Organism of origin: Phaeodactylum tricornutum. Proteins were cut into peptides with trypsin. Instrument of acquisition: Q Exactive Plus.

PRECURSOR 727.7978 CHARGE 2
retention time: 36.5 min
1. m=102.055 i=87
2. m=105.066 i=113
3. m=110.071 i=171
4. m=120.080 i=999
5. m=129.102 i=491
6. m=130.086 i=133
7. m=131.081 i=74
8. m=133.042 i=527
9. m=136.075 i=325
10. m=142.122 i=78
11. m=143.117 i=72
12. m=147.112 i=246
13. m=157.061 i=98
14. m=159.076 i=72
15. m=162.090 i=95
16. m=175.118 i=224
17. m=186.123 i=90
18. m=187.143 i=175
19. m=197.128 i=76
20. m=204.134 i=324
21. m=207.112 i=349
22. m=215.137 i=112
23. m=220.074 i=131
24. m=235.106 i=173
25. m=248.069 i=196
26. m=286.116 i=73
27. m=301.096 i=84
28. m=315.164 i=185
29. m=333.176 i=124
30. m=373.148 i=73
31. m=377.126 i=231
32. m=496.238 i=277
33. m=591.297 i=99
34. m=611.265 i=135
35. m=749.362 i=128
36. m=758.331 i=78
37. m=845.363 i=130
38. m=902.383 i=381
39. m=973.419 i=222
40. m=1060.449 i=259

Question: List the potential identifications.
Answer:
1. FSC(cam)SAGSFDYEGK, probability 99%

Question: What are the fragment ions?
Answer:
Imm-F: 120.080
Imm-C(cam): 133.042
y1-H2O: 129.102
y8: 902.383
a2: 207.112
Imm-Y: 136.075
y2: 204.134
y4: 496.238
y10: 1060.449
y1: 147.112
b3-H2O: 377.126
y9: 973.419
int. SC(cam): 248.069
y3-H2O: 315.164
b2: 235.106
y5: 611.265
y1-NH3: 130.086
int. SC(cam)-CO: 220.074
y7: 845.363
y3: 333.176
y2-H2O: 186.123
Imm-E: 102.055
y6: 758.331
int. SA-CO: 131.081
int. SA: 159.076

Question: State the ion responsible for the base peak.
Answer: m/z: 120.080 | Ion: Imm-F | Description: the immonium ion of phenylalanine

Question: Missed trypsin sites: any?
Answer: None.

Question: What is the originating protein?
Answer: Ribosomal protein S11 (rps11, A0A6G7IW62), residues 88 to 100.